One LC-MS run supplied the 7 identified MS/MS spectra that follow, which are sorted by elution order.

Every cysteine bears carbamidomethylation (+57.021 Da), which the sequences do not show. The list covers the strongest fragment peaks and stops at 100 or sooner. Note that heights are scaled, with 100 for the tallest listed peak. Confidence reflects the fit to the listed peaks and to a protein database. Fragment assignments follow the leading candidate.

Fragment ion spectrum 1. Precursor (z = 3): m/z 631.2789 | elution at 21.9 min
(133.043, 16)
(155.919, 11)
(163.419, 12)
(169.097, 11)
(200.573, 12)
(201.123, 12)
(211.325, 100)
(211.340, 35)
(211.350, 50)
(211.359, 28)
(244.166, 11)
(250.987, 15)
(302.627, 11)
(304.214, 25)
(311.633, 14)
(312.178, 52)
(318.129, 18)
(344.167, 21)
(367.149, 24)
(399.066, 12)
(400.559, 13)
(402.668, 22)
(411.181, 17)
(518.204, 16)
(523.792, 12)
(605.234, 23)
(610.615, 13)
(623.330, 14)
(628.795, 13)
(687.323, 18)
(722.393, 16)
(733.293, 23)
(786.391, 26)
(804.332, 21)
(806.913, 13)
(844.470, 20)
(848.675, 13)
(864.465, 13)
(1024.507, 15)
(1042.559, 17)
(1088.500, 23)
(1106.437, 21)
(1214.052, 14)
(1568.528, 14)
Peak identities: y2 = 312.18 | y5 = 687.32 | y5++ = 344.17 | y6 = 786.39 | y9 = 1088.50 | b5 = 605.23 | b6 = 733.29 | b6++ = 367.15 | b7 = 804.33 | b7++ = 402.67 | b9++ = 518.20 | b10 = 1106.44 | y5-CH4SO = 623.33 | y6-CH4SO = 722.39 | y8-CH4SO = 864.47 | C(cam) immonium = 133.04
Suggested sequence: RDDAM(ox)QACAAVM(ox)LDHR (0.90)
Precursor mass error: +0.7 ppm; Protein match: Metallophosphoesterase (H16_A0708, Q0KDR5); Residues: 118-133; Organism: Cupriavidus necator

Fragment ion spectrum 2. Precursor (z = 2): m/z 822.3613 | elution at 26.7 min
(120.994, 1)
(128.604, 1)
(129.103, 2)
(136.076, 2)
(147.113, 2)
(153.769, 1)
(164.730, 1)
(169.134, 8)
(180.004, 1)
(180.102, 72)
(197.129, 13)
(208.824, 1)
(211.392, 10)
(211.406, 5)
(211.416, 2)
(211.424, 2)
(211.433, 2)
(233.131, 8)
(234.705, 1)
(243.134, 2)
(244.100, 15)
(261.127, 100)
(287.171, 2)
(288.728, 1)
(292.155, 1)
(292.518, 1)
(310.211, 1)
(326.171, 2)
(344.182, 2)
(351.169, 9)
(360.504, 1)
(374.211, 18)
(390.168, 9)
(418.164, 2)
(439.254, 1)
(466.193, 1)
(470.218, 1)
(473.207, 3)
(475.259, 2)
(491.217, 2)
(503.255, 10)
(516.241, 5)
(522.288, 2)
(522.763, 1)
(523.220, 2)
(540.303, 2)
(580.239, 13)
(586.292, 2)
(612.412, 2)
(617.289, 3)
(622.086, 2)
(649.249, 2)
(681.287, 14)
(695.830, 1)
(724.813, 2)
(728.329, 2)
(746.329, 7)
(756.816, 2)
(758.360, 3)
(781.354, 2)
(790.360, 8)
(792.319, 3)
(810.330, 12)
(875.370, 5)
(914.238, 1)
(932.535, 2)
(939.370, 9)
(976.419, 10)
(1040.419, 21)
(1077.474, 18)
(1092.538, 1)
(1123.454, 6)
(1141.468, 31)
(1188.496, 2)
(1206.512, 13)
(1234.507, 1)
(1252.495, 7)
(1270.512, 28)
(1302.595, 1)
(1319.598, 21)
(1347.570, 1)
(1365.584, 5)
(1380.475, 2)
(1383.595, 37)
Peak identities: y1 = 147.11 | y3 = 351.17 | y4 = 466.19 | y5 = 523.22 | y6 = 580.24 | y7 = 681.29 | y8 = 810.33 | y9 = 939.37 | y10 = 1040.42 | y11 = 1141.47 | y12 = 1270.51 | y13 = 1383.60 | b2 = 261.13 | b3 = 374.21 | b4 = 503.26 | y1-H2O = 129.10 | y3-CH4SO = 287.17 | y6-CH4SO = 516.24 | y7-CH4SO = 617.29 | y8-CH4SO = 746.33 | y8-H2O = 792.32 | y9-CH4SO = 875.37 | y10-CH4SO = 976.42 | y11-CH4SO = 1077.47 | y11-H2O = 1123.45 | y12-CH4SO = 1206.51 | y12-H2O = 1252.50 | y13-CH4SO = 1319.60 | y13-H2O = 1365.58 | y14-H2O++ = 756.82 | b2-CH4SO = 197.13 | b3-CH4SO = 310.21 | b4-CH4SO = 439.25 | b5-CH4SO = 540.30 | b5-H2O = 586.29 | a2 = 233.13 | a4 = 475.26 | prec-CH4SO++ = 790.36 | internal IE = 243.13 | internal IET-H2O = 326.17 | internal IET = 344.18 | internal M(ox)IE = 390.17 | internal M(ox)IET = 491.22
Suggested sequence: LM(ox)IETTEETGGDGM(ox)K (0.99)
Precursor mass error: +0.9 ppm

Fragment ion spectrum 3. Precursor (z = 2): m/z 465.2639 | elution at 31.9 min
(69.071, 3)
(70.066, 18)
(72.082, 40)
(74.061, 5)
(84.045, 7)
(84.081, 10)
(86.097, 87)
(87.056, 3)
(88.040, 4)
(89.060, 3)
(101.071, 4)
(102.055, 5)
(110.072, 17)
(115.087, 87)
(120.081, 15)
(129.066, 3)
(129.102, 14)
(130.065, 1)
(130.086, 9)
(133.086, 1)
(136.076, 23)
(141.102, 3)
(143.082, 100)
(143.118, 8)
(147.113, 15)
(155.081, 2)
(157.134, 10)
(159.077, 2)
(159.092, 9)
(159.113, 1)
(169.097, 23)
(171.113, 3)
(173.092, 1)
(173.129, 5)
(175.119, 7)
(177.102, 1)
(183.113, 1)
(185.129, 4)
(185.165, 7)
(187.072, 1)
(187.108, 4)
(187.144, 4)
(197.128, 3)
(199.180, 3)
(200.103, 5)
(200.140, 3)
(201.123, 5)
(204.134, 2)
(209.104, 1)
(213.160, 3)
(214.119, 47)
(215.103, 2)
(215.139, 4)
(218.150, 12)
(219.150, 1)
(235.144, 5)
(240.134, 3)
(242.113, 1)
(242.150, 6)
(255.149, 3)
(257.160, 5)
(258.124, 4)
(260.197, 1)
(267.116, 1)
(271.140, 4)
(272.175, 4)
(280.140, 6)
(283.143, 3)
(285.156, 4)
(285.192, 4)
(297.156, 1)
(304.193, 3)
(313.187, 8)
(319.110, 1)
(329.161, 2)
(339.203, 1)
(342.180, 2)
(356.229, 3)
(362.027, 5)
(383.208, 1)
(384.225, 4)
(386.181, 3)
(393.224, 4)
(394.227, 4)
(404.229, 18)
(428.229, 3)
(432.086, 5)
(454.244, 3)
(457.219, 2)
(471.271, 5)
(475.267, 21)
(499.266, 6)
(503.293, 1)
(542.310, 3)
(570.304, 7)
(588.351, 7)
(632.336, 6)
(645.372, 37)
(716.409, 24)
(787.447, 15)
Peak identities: y1 = 147.11 | y2 = 218.15 | y3 = 404.23 | y4 = 475.27 | y5 = 588.35 | y6 = 645.37 | y7 = 716.41 | y8 = 787.45 | y8++ = 394.23 | b2 = 143.08 | b3 = 214.12 | b4 = 285.16 | b5 = 342.18 | y1-H2O = 129.10 | y1-NH3 = 130.09 | y2-H2O = 200.14 | y2-NH3 = 201.12 | a2 = 115.09 | a4 = 257.16 | internal AG-CO = 101.07 | internal AG = 129.07 | internal GI-CO = 143.12 | internal IA-CO = 157.13 | internal GI = 171.11 | internal IA = 185.13 | internal AAG = 200.10 | internal AGI = 242.15 | internal AW = 258.12 | internal AAAG = 271.14 | internal AAGI = 313.19 | internal AWA = 329.16 | internal GIAW = 428.23 | K-NH3 immonium = 84.08 | L/I immonium = 86.10 | W immonium = 159.09
Suggested sequence: AAAAGIAWAK (0.99)
Precursor mass error: +0.2 ppm; Protein match: Uncharacterized protein (H16_B2019, Q0JZM3); Residues: 51-60; Organism: Cupriavidus necator

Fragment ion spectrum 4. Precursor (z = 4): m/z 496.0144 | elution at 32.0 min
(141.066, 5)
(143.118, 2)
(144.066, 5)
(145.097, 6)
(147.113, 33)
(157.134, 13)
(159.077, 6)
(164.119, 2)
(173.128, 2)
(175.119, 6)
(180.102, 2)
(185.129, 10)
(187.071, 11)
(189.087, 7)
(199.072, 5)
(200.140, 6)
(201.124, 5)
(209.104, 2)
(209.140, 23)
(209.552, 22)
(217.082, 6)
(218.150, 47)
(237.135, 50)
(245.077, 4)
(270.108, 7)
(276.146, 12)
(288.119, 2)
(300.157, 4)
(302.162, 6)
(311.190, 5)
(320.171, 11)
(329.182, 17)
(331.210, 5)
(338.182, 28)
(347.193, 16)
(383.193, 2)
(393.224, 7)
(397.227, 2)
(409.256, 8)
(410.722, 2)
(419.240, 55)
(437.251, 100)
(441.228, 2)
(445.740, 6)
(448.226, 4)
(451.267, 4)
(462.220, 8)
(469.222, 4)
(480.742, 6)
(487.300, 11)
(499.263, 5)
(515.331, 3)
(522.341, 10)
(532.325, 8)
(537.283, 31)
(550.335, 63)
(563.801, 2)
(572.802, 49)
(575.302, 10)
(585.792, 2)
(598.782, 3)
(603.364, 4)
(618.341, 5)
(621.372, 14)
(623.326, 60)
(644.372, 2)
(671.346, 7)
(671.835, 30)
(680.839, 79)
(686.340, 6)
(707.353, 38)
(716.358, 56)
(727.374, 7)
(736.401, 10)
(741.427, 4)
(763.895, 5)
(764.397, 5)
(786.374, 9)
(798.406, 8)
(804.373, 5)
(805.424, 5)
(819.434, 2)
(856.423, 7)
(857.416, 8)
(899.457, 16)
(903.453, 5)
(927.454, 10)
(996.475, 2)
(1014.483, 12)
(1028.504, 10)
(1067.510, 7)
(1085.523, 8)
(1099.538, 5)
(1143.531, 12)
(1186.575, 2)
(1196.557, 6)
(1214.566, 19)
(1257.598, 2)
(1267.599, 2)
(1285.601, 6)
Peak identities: y1 = 147.11 | y2 = 218.15 | y3 = 347.19 | y4 = 462.22 | y5 = 575.30 | y8 = 804.37 | y9++ = 480.74 | y10++ = 537.28 | y11++ = 572.80 | y12++ = 623.33 | y13++ = 680.84 | y14++ = 716.36 | b2 = 237.14 | b3 = 338.18 | b4 = 437.25 | b5 = 550.34 | b6 = 621.37 | b6++ = 311.19 | b7 = 736.40 | b11+++ = 393.22 | y2-H2O = 200.14 | y2-NH3 = 201.12 | y3-H2O = 329.18 | y11-H2O++ = 563.80 | y13-H2O++ = 671.84 | y14-H2O++ = 707.35 | y15-H2O++ = 763.90 | b3-H2O = 320.17 | b4-H2O = 419.24 | b5-H2O = 532.33 | b6-H2O = 603.36 | b8-H2O = 819.43 | b9-H2O++ = 445.74 | a2 = 209.14 | a4 = 409.26 | a5 = 522.34 | internal LA-CO = 157.13 | internal AD-CO = 159.08 | internal LA = 185.13 | internal AD = 187.07 | internal DT-CO = 189.09 | internal DT-H2O = 199.07 | internal DT = 217.08 | internal DE = 245.08 | internal ADT-H2O = 270.11 | internal ADT = 288.12 | internal LAD = 300.16 | y15-H2O++ 13C = 764.40
Suggested sequence: HVTVLADTAIRGGDLDEAK (0.99)
Precursor mass error: +0.4 ppm; Protein match: ATP synthase epsilon chain (atpC, Q0K5M8); Residues: 75-93; Organism: Cupriavidus necator

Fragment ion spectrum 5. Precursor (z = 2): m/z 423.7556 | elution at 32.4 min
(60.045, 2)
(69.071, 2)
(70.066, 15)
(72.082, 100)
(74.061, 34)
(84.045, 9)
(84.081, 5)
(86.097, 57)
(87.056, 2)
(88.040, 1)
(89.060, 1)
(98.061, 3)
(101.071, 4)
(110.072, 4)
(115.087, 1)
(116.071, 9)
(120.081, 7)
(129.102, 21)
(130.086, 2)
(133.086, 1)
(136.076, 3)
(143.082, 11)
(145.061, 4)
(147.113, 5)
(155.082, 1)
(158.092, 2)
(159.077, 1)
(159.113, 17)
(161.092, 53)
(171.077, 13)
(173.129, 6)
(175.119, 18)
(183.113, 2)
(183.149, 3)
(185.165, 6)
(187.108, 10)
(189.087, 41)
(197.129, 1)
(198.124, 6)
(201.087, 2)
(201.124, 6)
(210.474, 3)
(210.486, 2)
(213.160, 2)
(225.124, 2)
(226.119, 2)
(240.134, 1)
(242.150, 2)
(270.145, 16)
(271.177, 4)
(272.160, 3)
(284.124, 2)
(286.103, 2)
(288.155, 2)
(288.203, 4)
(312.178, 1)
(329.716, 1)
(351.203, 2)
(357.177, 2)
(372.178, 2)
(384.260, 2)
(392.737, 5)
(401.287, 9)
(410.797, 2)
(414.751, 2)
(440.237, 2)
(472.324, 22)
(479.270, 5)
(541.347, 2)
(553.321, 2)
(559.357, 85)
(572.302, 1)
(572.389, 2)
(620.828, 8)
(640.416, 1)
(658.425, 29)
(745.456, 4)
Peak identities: y1 = 175.12 | y2 = 288.20 | y3 = 401.29 | y4 = 472.32 | y5 = 559.36 | y6 = 658.43 | y6++ = 329.72 | y7 = 745.46 | b2 = 189.09 | b3 = 288.16 | y1-NH3 = 158.09 | y2-NH3 = 271.18 | y3-NH3 = 384.26 | y5-H2O = 541.35 | y6-H2O = 640.42 | b2-H2O = 171.08 | b3-H2O = 270.15 | b4-H2O = 357.18 | a1 = 74.06 | a2 = 161.09 | prec-H2O++ = 414.75 | internal SA = 159.08 | internal SV-CO = 159.11 | internal SV = 187.11 | internal SAL = 272.16 | S immonium = 60.05 | V immonium = 72.08 | L/I immonium = 86.10
Suggested sequence: TSVSALIR (0.99)
Precursor mass error: -0.5 ppm; Protein match: Isocitrate lyase (iclA, Q0K9L3); Residues: 124-131; Organism: Cupriavidus necator

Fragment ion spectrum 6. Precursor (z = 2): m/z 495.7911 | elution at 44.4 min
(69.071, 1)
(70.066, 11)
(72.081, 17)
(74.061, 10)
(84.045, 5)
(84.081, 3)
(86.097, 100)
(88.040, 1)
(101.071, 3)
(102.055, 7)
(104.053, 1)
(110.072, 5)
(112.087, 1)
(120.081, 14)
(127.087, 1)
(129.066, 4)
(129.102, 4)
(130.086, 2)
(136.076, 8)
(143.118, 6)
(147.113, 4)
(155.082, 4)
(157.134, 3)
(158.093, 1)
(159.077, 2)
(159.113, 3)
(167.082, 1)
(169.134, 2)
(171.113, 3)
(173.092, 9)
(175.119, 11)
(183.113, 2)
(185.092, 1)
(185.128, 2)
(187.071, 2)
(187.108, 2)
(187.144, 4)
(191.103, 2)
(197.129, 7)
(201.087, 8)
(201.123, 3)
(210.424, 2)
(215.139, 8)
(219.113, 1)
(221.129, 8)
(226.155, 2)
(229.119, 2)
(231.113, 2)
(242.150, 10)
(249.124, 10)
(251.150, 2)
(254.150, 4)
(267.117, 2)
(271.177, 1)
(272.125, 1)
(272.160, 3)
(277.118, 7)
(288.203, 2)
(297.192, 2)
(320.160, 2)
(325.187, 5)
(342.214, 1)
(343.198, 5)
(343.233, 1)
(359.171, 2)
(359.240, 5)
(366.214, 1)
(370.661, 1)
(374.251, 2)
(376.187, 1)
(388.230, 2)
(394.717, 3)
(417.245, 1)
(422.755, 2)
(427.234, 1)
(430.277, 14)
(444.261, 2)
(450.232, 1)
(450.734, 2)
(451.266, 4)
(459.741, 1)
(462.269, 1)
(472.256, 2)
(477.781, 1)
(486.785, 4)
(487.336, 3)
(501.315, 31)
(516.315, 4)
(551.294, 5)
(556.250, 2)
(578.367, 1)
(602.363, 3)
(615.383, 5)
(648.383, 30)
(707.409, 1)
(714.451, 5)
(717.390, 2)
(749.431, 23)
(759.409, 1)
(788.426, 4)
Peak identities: y1 = 175.12 | y2 = 288.20 | y3 = 359.24 | y4 = 430.28 | y5 = 501.32 | y6 = 648.38 | y7 = 749.43 | b2 = 129.07 | b3 = 242.15 | b4 = 343.20 | y1-NH3 = 158.09 | y2-NH3 = 271.18 | y3-NH3 = 342.21 | y7-H2O++ = 366.21 | y8-H2O++ = 422.76 | y9-H2O++ = 451.27 | b4-H2O = 325.19 | b5-H2O = 472.26 | a2 = 101.07 | prec-H2O++ = 486.79 | internal GL-CO = 143.12 | internal AL-CO = 157.13 | internal GL = 171.11 | internal AL = 185.13 | internal LT-CO = 187.14 | internal LT-H2O = 197.13 | internal LT = 215.14 | internal FA = 219.11 | internal TF-CO = 221.13 | internal TF-H2O = 231.11 | internal TF = 249.12 | internal GLT-H2O = 254.15 | internal GLT = 272.16 | internal TFA = 320.16 | T immonium = 74.06 | L/I immonium = 86.10 | R-NH3 immonium = 112.09 | F immonium = 120.08
Suggested sequence: AGLTFAAALR (0.99)
Precursor mass error: +1.8 ppm; Protein match: Type IV pilus assembly protein PilB (pilB, Q0K6P2); Residues: 380-389; Organism: Cupriavidus necator
Probable second peptide in the scan: FEVVVLER, 2+, precursor 495.78. Ions: b2 = 277.12 | b3 = 376.19 | y3 = 417.25 | y4 = 516.32 | y5 = 615.38 | y6 = 714.45

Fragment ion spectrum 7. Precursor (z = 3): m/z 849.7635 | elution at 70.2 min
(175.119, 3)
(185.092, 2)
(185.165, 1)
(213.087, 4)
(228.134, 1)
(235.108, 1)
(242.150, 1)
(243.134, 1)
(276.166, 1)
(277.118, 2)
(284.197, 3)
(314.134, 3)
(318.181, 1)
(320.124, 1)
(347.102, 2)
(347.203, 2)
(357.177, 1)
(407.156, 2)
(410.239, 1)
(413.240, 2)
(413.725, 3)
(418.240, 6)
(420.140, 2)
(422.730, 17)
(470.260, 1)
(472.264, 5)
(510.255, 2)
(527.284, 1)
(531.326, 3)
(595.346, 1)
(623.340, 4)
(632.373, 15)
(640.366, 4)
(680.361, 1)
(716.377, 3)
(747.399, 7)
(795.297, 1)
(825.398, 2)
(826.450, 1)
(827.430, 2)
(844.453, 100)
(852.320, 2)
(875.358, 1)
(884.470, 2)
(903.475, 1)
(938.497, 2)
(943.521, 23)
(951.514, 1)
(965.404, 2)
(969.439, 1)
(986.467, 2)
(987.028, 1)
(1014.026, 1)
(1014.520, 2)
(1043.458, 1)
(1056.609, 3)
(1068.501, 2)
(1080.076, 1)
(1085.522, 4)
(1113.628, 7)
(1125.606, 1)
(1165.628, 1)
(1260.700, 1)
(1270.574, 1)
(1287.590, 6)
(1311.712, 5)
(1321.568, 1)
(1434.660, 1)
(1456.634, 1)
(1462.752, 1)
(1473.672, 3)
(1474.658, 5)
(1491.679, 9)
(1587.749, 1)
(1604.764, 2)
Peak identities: y1 = 175.12 | y2 = 276.17 | y3 = 347.20 | y4 = 418.24 | y5 = 531.33 | y6 = 632.37 | y7 = 747.40 | y8 = 844.45 | y8++ = 422.73 | y9 = 943.52 | y9++ = 472.26 | y10 = 1056.61 | y11 = 1113.63 | y12 = 1260.70 | y14 = 1462.75 | b3 = 284.20 | b4 = 413.24 | b5 = 527.28 | b6 = 640.37 | b9 = 986.47 | b10 = 1085.52 | b12 = 1287.59 | b13 = 1434.66 | b14 = 1491.68 | b15 = 1604.76 | y8-H2O = 826.45 | y8-NH3 = 827.43 | y8-H2O++ = 413.73 | b5-NH3 = 510.26 | b6-NH3 = 623.34 | b7-NH3 = 680.36 | b9-NH3 = 969.44 | b10-NH3 = 1068.50 | b12-NH3 = 1270.57 | b14-H2O = 1473.67 | b14-NH3 = 1474.66 | b15-NH3 = 1587.75 | internal PD-CO = 185.09 | internal PD = 213.09 | internal NL = 228.13 | internal LE = 243.13 | internal PDT = 314.13 | internal FGI = 318.18 | internal DFG = 320.12 | internal GCE = 347.10 | internal LEN = 357.18 | internal SDFG = 407.16 | internal LLEN = 470.26
Suggested sequence: GLLENLGCEVSDFGIVPDTLAATR (0.99)
Precursor mass error: +0.0 ppm

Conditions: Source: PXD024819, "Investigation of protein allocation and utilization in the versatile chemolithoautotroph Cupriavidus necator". Material from Cupriavidus necator H16 was analysed. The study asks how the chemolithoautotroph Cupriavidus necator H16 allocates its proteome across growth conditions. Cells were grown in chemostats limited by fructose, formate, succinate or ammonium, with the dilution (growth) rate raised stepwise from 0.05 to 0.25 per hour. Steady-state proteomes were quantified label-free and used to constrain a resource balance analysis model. Proteins were digested with trypsin. The peptide ions were fragmented by HCD; the mass spectrometer was Q Exactive HF.